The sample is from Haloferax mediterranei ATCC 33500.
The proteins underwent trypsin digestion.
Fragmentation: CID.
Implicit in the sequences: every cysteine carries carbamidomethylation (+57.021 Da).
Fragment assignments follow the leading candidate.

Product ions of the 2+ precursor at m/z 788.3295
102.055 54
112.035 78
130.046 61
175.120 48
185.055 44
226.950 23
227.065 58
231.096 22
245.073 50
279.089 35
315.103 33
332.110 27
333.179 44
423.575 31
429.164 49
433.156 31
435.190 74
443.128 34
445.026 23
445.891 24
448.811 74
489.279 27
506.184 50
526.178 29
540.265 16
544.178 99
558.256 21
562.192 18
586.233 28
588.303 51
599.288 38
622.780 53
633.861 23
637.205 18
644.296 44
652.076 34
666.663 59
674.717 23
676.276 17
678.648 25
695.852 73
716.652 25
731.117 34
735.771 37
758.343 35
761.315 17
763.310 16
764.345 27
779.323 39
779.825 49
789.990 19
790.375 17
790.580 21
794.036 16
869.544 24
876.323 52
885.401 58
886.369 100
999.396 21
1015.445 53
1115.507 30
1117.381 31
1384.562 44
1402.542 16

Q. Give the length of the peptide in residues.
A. Peptide length = 14 residues.

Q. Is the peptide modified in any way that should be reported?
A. Yes, namely acetylation on the N-terminus.

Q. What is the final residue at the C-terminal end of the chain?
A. Arginine, symbol R.

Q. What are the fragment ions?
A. 102.055 -> a1, 175.120 -> y1, 227.065 -> b2-H2O, 245.073 -> b2, 332.110 -> b3, 433.156 -> internal DSET, 544.178 -> b5-H2O, 558.256 -> y10²⁺, 562.192 -> b5, 599.288 -> y5, 622.780 -> y11²⁺, 779.323 -> parent-H2O²⁺, 779.825 -> parent-NH3²⁺, 885.401 -> y8, 1115.507 -> y10

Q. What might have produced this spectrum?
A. [+42.0106]-SDSETEQTGEHASR (prob. 98%)